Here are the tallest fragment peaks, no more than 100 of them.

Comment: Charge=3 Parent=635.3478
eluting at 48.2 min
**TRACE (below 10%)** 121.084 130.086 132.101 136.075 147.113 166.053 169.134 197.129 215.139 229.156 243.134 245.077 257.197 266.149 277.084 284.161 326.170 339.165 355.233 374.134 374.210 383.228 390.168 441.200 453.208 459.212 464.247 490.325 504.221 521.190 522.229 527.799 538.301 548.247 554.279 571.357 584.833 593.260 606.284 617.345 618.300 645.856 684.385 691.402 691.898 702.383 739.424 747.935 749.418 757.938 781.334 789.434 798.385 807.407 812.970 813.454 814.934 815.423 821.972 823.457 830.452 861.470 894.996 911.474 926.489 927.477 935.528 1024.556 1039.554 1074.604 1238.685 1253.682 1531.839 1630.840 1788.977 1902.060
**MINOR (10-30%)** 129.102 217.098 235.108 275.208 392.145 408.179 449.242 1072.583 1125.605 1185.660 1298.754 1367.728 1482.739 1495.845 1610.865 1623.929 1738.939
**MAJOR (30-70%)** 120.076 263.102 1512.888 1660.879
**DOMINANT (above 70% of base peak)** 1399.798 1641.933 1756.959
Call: FDELTLLHLREFDKK
Posterior probability: 99%
PTMs: none; Chemical formula: C88H138N22O25; Calculated monoisotopic mass: 1903.0203 Da; Precursor error: +0.6 ppm; Cleavages seen: 12 of 14; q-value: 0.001; Observed mass: 1903.022 Da; Order not fixed by the main ion series: L9-R10, F12-D13
Assigned peaks:
129.10: y1-H2O+
130.09: y1-NH3+
147.11: y1+
197.13: internal LT-H2O
215.14: internal LT
235.11: a2+
243.13: internal EL
245.08: internal DE
257.20: y2-H2O+
263.10: b2+
275.21: y2+
374.13: b3-H2O+
392.15: b3+
527.80: y8-H2O++
548.25: internal REFD
584.83: y9-NH3++
606.28: b5+
691.40: y11-H2O++
691.90: y11-NH3++
747.94: y12-H2O++
815.42: b13++
935.53: y7+
1072.58: y8+
1185.66: y9+
1238.69: b10+
1298.75: y10+
1367.73: b11+
1399.80: y11+
1495.85: y12-NH3+
1512.89: y12+
1623.93: y13-H2O+
1641.93: y13+
1738.94: y14-H2O+
1756.96: y14+

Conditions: Sampled organism(s): Homo sapiens. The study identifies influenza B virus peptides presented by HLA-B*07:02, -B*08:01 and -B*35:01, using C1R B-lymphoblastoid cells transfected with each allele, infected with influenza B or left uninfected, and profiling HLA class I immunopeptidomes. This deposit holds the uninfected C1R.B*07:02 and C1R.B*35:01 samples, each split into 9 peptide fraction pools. The sample: strain: C1R.B*07:02; material: B-lymphoblastoid cells; genotype: transfected with HLA-B*07:02; treatment: uninfected; extract: HLA class I peptides immunopurified with W6/32 antibody; fraction: pool 7. The workflow contained no protease digestion step. Spectra were acquired on Q Exactive.